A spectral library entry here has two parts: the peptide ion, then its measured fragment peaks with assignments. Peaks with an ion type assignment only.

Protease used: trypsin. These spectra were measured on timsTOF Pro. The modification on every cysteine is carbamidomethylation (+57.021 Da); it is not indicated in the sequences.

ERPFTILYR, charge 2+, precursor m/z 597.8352
321.153	6	y2-NH3
564.349	2	y4
631.319	6	b5
665.396	3	y5
744.402	6	b6
812.464	9	y6
829.494	6	a7
857.492	8	b7
909.519	40	y7
1065.621	24	y8
1194.659	100	p
Probability correct: 0.99

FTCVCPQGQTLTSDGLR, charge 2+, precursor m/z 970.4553
391.146	6	b3-H2O
409.161	3	b3
420.135	4	internal CVC
480.226	2	a4
508.223	9	b4
547.281	6	y5
630.324	2	y6-H2O
640.257	7	a5
648.327	13	y6
668.254	20	b5
761.414	5	y7
846.395	6	y15²⁺
862.469	4	y8
893.365	2	b7
990.513	4	y9
1047.547	10	y10
1272.655	9	y12
1273.653	13	y12 M+1
1432.680	27	y13
1691.787	14	y15
1939.895	100	p
Probability correct: 0.99